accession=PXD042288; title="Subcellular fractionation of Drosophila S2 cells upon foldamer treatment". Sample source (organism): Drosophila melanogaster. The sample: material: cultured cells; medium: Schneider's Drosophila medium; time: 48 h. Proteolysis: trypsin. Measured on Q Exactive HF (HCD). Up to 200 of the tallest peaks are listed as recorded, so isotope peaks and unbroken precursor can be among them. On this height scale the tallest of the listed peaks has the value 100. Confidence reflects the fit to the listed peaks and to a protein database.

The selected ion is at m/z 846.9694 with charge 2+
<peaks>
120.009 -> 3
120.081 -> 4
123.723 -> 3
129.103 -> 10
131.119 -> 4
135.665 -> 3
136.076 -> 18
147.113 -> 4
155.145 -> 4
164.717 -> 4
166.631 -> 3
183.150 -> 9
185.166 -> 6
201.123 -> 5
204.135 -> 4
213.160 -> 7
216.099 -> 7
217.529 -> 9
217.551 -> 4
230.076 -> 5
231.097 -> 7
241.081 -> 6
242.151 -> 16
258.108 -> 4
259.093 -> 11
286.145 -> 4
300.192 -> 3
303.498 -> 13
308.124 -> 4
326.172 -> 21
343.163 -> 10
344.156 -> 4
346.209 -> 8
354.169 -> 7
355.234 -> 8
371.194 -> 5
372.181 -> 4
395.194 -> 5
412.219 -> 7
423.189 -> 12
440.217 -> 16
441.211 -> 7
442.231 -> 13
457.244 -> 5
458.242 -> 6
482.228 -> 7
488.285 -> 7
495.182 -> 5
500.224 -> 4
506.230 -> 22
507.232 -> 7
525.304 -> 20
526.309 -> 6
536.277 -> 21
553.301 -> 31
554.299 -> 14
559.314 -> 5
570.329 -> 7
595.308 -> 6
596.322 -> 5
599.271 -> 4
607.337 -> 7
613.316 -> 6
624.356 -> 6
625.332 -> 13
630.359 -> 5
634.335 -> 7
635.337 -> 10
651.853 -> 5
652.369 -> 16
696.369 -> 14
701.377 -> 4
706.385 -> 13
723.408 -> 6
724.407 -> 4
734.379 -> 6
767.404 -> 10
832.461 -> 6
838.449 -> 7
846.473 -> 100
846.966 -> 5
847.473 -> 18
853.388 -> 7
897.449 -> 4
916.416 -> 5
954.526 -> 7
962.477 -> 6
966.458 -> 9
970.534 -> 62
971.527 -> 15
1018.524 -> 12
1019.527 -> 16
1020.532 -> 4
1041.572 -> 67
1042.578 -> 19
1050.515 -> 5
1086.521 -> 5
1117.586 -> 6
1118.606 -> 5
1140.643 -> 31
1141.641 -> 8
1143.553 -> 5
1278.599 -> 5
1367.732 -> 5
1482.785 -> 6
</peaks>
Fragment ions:
y1-H2O: 129.10
y1: 147.11
a2: 183.15
internal-LV-CO: 185.17
y2: 204.14
internal-LV: 213.16
internal-DN: 230.08
b3: 326.17
internal-LDN: 343.16
y4: 346.21
a4: 412.22
b4-NH3: 423.19
b4: 440.22
internal-DNLV: 442.23
y6: 488.29
a5: 525.30
a5 13C: 526.31
b5-NH3: 536.28
b5: 553.30
y7: 559.31
y8: 630.36
b6-NH3: 635.34
b6: 652.37
b7-NH3: 706.39
b7: 723.41
b7 13C: 724.41
parent-NH3(2+): 838.45
parent(2+): 846.97
y12: 970.53
y13: 1041.57
y13 13C: 1042.58
b12-NH3: 1117.59
y14: 1140.64
y14 13C: 1141.64
y17: 1482.79
Candidate sequences:
* PLDNLVAPTAAAAAAAAGK | 0.99
Mods: none
Chemical formula: C74H125N21O24
Share of listed intensity explained: 45%
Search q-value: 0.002
Protein: LD07162p (vig, Q9V426)
Location: 21-39
Measured neutral mass: 1691.924 Da
Cleavage: one end was not made by the enzyme